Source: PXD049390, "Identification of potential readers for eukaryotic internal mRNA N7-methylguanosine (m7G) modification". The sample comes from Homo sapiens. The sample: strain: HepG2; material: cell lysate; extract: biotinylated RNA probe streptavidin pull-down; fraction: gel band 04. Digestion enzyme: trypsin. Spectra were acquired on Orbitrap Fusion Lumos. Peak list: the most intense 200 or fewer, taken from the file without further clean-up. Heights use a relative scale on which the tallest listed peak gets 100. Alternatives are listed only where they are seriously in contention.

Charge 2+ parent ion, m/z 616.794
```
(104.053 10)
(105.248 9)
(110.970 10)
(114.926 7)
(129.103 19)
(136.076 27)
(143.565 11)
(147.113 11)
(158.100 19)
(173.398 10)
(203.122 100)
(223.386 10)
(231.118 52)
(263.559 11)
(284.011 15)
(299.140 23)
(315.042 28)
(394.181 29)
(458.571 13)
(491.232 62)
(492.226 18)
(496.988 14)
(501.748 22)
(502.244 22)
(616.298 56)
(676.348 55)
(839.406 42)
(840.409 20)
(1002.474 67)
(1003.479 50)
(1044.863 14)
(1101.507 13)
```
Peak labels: 104.053 imm(M), 129.103 y1-H2O, 136.076 imm(Y), 147.113 y1, 203.122 a2, 231.118 b2, 394.181 b3, 491.232 y4, 501.748 y8(2+), 676.348 y6, 839.406 b7, 840.409 b7 isotope, 1002.474 y8, 1003.479 y8 isotope
Best match: MVYYGKPSC[+57.0215]K
Reliability: 99%
Not ruled out: none
PTMs: carbamidomethylation on C9; Molecular formula: C55H85N13O15S2; Backbone bonds with an ion: 6 of 9; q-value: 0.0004; Protein match: Polynucleotide 5'-hydroxyl-kinase NOL9 (NOL9, Q5SY16); Residues: 371-380; Observed mass: 1231.573 Da